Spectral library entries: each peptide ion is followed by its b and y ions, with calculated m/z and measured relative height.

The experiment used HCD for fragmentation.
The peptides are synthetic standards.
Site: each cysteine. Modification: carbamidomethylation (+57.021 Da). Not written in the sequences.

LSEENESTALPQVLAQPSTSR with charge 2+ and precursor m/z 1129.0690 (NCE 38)
1183.643 | 10000 y11
547.283 | 5898 y5
746.379 | 1874 y7
859.463 | 1848 y8
1296.727 | 1602 y12
675.342 | 1226 y6
1367.764 | 1092 y13
175.119 | 1064 y1
1555.844 | 945 y15
958.532 | 770 y9
1468.812 | 660 y14
201.123 | 469 b2
262.151 | 468 y2
702.294 | 418 b6
363.199 | 407 y3
459.209 | 380 b4
450.231 | 269 y4
1086.590 | 253 y10
573.251 | 220 b5
330.166 | 197 b3
961.411 | 111 b9
1684.886 | 102 y16
1798.929 | 78 y17

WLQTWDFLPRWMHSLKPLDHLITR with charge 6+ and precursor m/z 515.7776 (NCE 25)
667.372 | 10000 y16^3
300.171 | 5356 b2
389.251 | 5195 y3
428.229 | 4150 b3
482.782 | 3701 y8^2
502.335 | 3066 y4
705.067 | 2454 y17^3
320.200 | 2417 y5^2
792.432 | 2197 y19^3
754.421 | 2184 y6
646.888 | 2115 y11^2
754.089 | 2013 y18^3
477.281 | 1925 y12^3
431.594 | 1617 y11^3
964.557 | 1578 y8
715.417 | 1392 y12^2
276.167 | 1357 y2
639.394 | 1241 y5
830.383 | 1209 b6
546.830 | 1068 y9^2
322.191 | 576 y8^3

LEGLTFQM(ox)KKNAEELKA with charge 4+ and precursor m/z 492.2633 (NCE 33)
777.403 | 10000 y13^2
243.134 | 8384 b2
218.150 | 7617 y2
726.879 | 5376 y12^2
518.605 | 4810 y13^3
589.316 | 4775 y10^2
589.319 | 4775 y5
575.306 | 4331 y15^3
331.234 | 3237 y3
300.155 | 2578 b3
556.299 | 2145 y14^3
653.345 | 1960 y11^2
618.321 | 1931 y16^3
660.356 | 1920 y6
484.922 | 1788 y12^3
460.277 | 1587 y4
774.399 | 1249 y7
653.845 | 1245 b11^2
515.798 | 989 y9^2
514.287 | 970 b5
902.494 | 965 y8
451.751 | 959 y8^2
661.356 | 697 b6
1030.589 | 656 y9
862.456 | 622 y15^2
833.945 | 593 y14^2

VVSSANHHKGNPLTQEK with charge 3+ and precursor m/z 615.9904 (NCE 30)
824.414 | 10000 y15^2
199.144 | 1571 b2
873.948 | 1445 y16^2
780.898 | 844 y14^2
886.463 | 508 y8
737.381 | 440 y13^2
715.398 | 425 y6
1014.558 | 180 y9
701.863 | 168 y12^2
644.841 | 164 y11^2
147.113 | 161 y1
576.312 | 147 y10^2
1151.617 | 138 y10
505.262 | 136 y4
276.155 | 112 y2
566.286 | 106 b11^2
404.214 | 102 y3

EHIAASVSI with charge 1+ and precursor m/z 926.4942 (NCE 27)
380.193 | 10000 b3
522.267 | 9922 b5
267.109 | 7485 b2
451.230 | 6226 b4
609.299 | 5859 b6
708.367 | 5161 b7
795.400 | 3345 b8
660.393 | 724 y7
547.309 | 544 y6
797.452 | 502 y8

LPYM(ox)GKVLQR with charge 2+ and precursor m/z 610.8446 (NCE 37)
700.446 | 10000 y6
554.303 | 6162 y9^2
175.119 | 5918 y1
505.776 | 3752 y8^2
515.330 | 3159 y4
1010.545 | 3013 y8
847.482 | 2854 y7
211.144 | 2844 b2
416.262 | 1862 y3
424.245 | 1787 y7^2
643.425 | 1149 y5
303.178 | 1095 y2
374.207 | 980 b3
350.727 | 490 y6^2
521.243 | 460 b4
1107.598 | 452 y9
322.216 | 372 y5^2

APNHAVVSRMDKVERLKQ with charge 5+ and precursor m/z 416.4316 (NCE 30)
599.337 | 10000 y15^3
147.076 | 7310 y1
496.949 | 5898 y12^3
829.972 | 5376 y14^2
744.919 | 4590 y12^2
794.454 | 4526 y13^2
553.651 | 4021 y14^3
637.351 | 3899 y16^3
420.199 | 3159 b4
529.971 | 2966 y13^3
673.399 | 2795 y5
695.385 | 2455 y11^2
463.926 | 2178 y11^3
450.785 | 1973 y7^2
772.468 | 1489 y6
386.737 | 1207 y6^2
210.603 | 1017 b4^2
275.171 | 872 y2
544.357 | 798 y4
900.562 | 624 y7
272.682 | 519 y4^2
466.757 | 476 b9^2
169.097 | 476 b2
283.140 | 343 b3

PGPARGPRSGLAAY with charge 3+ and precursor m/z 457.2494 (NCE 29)
594.833 | 10000 b13^2
559.315 | 9053 b12^2
182.081 | 5269 y1
559.807 | 4365 y11^2
636.844 | 2639 y13^2
523.796 | 1740 b11^2
608.333 | 1627 y12^2
253.118 | 1354 y2
155.081 | 277 b2
467.254 | 180 b10^2
395.228 | 91 b8^2
479.272 | 55 b5
438.744 | 37 b9^2
324.155 | 32 y3
494.261 | 29 y5
536.294 | 27 b6
891.468 | 26 y9
240.140 | 25 b5^2
323.171 | 14 b4
252.134 | 13 b3